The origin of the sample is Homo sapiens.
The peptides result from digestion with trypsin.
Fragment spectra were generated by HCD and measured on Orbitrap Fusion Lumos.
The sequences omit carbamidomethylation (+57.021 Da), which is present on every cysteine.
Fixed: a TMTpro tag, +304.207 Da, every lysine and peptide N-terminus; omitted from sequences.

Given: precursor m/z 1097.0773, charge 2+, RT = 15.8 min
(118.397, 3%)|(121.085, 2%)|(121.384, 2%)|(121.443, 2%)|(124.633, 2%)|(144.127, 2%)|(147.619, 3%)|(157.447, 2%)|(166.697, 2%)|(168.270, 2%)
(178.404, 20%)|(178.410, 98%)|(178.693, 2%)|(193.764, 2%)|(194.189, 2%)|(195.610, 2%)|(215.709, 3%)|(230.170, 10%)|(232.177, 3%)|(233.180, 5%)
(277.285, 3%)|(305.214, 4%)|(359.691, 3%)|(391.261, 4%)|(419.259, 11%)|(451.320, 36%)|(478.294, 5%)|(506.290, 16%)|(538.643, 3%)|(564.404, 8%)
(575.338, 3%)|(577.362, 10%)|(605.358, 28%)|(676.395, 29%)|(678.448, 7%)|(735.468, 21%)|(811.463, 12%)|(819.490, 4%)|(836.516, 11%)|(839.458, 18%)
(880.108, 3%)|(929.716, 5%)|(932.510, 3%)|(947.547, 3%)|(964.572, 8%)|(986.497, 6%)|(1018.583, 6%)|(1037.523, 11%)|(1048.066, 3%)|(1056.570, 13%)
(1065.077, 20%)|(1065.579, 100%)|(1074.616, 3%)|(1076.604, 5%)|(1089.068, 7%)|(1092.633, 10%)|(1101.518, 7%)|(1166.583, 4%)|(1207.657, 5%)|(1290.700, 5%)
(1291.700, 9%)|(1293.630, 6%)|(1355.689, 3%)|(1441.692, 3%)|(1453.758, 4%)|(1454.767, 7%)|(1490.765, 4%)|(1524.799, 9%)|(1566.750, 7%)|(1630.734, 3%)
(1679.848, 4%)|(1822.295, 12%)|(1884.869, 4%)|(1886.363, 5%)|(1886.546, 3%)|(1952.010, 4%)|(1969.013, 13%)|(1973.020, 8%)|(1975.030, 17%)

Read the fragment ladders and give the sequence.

Neutral precursor mass: 2192.140 Da, from m/z 1097.0773 at charge 2+.

y ions: C-terminus first, starting mass water plus a proton (19.018):
y1 451.320: +432.302 = K(+304.21)
y2 564.404: +113.084 = L/I
y3 678.448: +114.044 = N
y4 735.468: +57.020 = G
y5 836.516: +101.048 = T
y6 964.572: +128.056 = Q
y7 1092.633: +128.061 = Q
y8 1207.657: +115.024 = D
MH+ exceeds the last y ion by 985.49, corresponding to a stretch of undetermined residues

b series | from N-terminus | start H+ (1.007):
b1 419.259: +418.252 = N with the terminal +304.21
b2 506.290: +87.031 = S
b3 605.358: +99.068 = V
b4 676.395: +71.037 = A
b5 839.458: +163.063 = Y
b6 986.497: +147.039 = M(+15.99)
b7 1101.518: +115.021 = D

The peptide assignment is NSVAYM[Oxidation]DQQTGNLK, for which the calculated mass is 2192.139 Da. The mass differences alone cannot distinguish L from I.

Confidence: near certain
Ion assignments: y1+ +K at 451.32; y2+ +L at 564.40; y3+ +N at 678.45; y4+ +G at 735.47; y5+ +T at 836.52; y6+ +Q at 964.57; y7+ +Q at 1092.63; y8+ +D at 1207.66; b1+ +N at 419.26; b2+ +S at 506.29; b3+ +V at 605.36; b4+ +A at 676.40; b5+ +Y at 839.46; b6+ +M[Oxidation] at 986.50; b7+ +D at 1101.52; y5-NH3+ at 819.49; y6-NH3+ at 947.55; y7-H2O+ at 1074.62; y9-CH4SO+ at 1290.70; y10-CH4SO+ at 1453.76; y11-CH4SO+ at 1524.80; b7-CH4SO+ at 1037.52; b9-CH4SO+ at 1293.63; a1+ at 391.26; a2+ at 478.29; a3+ at 577.36; a5+ at 811.46; precursor-CH4SO++ at 1065.08; cleaved tag at 305.21; y10-CH4SO+ 13C at 1454.77